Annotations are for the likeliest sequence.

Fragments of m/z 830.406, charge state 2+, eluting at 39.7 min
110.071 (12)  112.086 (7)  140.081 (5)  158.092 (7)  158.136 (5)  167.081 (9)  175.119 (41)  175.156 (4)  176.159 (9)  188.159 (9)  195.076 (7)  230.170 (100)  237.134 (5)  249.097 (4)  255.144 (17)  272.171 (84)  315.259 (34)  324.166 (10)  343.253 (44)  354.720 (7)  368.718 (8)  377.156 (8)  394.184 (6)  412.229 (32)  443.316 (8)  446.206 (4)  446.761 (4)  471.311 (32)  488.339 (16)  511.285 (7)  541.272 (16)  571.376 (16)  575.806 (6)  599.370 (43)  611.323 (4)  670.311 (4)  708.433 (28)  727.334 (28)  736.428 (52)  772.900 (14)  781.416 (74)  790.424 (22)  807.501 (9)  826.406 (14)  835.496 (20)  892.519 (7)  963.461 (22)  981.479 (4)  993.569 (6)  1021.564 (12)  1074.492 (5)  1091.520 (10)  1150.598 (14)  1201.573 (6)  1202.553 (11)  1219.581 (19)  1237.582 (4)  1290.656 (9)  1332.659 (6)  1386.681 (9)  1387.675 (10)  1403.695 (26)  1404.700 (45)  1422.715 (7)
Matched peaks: 175.119 [y1 +R], 272.171 [y2 +P], 343.253 [b1 +[TMT6plex]-I], 471.311 [b2 +Q], 599.370 [b3 +Q], 736.428 [b4 +H], 835.496 [b5 +V], 892.519 [b6 +G], 446.761 [b6²⁺], 1021.564 [b7 +E], 511.285 [b7²⁺], 1150.598 [b8 +E], 575.806 [b8²⁺], 611.323 [b9²⁺ +A], 158.092 [y1-NH3], 255.144 [y2-NH3], 412.229 [y4-H3PO4], 541.272 [y5-H3PO4], 670.311 [y6-H3PO4], 727.334 [y7-H3PO4], 826.406 [y8-H3PO4], 963.461 [y9-H3PO4], 1091.520 [y10-H3PO4], 1219.581 [y11-H3PO4], 1290.656 [b10-H3PO4], 315.259 [a1], 443.316 [a2], 571.376 [a3], 708.433 [a4], 807.501 [a5], 993.569 [a7], 781.416 [prec-H3PO4²⁺], 237.134 [internal HV], 394.184 [internal QQH], 110.071 [imm(H)], 112.086 [imm(R-NH3)], 230.170 [tag ion]
Suggested sequence: [TMT6plex]-IQQHVGEEAS[Phospho]PR
Match confidence: 99%
Chemical formula: C64[13C]4H112N20[15N]O25P
Explained intensity: 76%
Bond coverage: 11 of 11
Protein: Rho guanine nucleotide exchange factor 40 (ARHGEF40, Q8TER5)
Protein positions: 952-963

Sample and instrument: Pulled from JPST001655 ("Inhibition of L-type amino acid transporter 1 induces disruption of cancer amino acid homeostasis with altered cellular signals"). The sample is from Homo sapiens. Sample details: material: biliary tract cancer cells; strain: KKU-100; time: 30 min; extract: Fe(III)-IMAC phosphopeptide enrichment. The digestion used trypsin. Instrument: Q Exactive.